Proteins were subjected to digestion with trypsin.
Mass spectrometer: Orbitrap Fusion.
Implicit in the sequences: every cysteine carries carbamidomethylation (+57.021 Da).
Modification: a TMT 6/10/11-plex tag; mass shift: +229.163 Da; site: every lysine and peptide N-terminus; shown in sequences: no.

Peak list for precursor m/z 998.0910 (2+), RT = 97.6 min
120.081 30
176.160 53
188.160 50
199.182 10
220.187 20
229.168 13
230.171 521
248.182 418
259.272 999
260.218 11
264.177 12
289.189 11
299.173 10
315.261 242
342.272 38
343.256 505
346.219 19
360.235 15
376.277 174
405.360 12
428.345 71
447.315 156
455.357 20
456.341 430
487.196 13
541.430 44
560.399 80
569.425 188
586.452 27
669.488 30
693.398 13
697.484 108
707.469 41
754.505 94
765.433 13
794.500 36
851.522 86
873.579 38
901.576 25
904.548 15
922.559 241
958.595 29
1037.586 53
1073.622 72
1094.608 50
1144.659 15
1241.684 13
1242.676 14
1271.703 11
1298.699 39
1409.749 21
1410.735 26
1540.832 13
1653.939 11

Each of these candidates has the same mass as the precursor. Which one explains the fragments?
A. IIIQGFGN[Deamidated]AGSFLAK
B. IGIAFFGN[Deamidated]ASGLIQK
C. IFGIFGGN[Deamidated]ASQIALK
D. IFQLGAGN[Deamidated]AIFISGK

The answer is A, IIIQGFGN[Deamidated]AGSFLAK.

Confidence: very strong
Ion assignments: {"120.081": "Imm-F", "230.171": "tag ion", "299.173": "internal-IQG", "315.261": "a1", "343.256": "b1", "376.277": "y1", "428.345": "a2", "447.315": "y2", "456.341": "b2", "541.430": "a3", "560.399": "y3", "569.425": "b3", "669.488": "a4", "697.484": "b4", "707.469": "y4", "754.505": "b5", "794.500": "y5", "851.522": "y6", "873.579": "a6", "901.576": "b6", "904.548": "y7-H2O", "922.559": "y7", "958.595": "b7", "1037.586": "y8", "1073.622": "b8", "1094.608": "y9", "1144.659": "b9", "1241.684": "y10", "1242.676": "y10 M+1", "1298.699": "y11"}